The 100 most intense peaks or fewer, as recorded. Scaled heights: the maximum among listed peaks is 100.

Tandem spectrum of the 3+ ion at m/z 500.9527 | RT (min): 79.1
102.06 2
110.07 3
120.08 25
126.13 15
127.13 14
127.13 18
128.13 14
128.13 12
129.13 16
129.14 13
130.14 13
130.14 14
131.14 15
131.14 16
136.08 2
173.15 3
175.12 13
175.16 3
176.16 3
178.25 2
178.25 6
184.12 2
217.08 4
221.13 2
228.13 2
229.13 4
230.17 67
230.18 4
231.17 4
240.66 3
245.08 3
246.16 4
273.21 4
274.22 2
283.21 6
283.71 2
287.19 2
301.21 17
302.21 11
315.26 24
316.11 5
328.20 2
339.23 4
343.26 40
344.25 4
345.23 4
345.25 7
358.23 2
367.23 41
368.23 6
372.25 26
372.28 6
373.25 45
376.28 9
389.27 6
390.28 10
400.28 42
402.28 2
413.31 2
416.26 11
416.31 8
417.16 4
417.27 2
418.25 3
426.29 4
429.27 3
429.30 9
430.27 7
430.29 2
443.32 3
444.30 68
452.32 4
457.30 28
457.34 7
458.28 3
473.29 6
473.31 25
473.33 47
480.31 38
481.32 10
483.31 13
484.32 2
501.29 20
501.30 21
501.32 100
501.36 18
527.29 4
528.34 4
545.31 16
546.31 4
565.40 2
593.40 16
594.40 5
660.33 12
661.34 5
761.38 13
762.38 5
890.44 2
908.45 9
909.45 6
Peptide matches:
1) [TMT6plex]-HLLFTDEAVAR [near certain]
Formula: C65[13C]4H110N17[15N]O19 | Calculated mass: 1499.8299 Da | Matched intensity: 42% | Bonds covered: 10 of 10 | Protein's organism: Desulfitobacterium hafniense | Observed mass: 1499.836 Da
Ions assigned:
* 175.12 = y1
* 246.16 = y2
* 345.23 = y3
* 416.26 = y4
* 545.31 = y5
* 660.33 = y6
* 761.38 = y7
* 908.45 = y8
* 367.23 = b1
* 184.12 = b1^2
* 480.31 = b2
* 240.66 = b2^2
* 593.40 = b3
* 229.13 = y2-NH3
* 328.20 = y3-NH3
* 527.29 = y5-H2O
* 890.44 = y8-H2O
* 339.23 = a1
* 452.32 = a2
* 565.40 = a3
* 316.11 = int(DEA)
* 417.16 = int(TDEA)
* 102.06 = E immonium
* 110.07 = H immonium
* 120.08 = F immonium
* 230.17 = tag ion
* 126.13 = tag reporter
* 127.13 = tag reporter
* 127.13 = tag reporter
* 128.13 = tag reporter
* 128.13 = tag reporter
* 129.13 = tag reporter
* 129.14 = tag reporter
* 130.14 = tag reporter
* 130.14 = tag reporter
* 131.14 = tag reporter
* 131.14 = tag reporter
* 231.17 = tag ion iso1
* 368.23 = b1 iso1
* 417.27 = y4 iso1
* 481.32 = b2 iso1
* 546.31 = y5 iso1
* 594.40 = b3 iso1
* 661.34 = y6 iso1
* 762.38 = y7 iso1
* 909.45 = y8 iso1

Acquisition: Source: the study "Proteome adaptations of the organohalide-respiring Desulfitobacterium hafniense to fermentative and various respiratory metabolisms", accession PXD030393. The biological source of the sample is Desulfitobacterium hafniense DCB-2. Recorded for this sample: strain: DCB-2; material: cells; extract: OFF-Gel peptide fraction; fraction: 03. For digestion, trypsin was used. These are HCD spectra acquired on Orbitrap Fusion Lumos.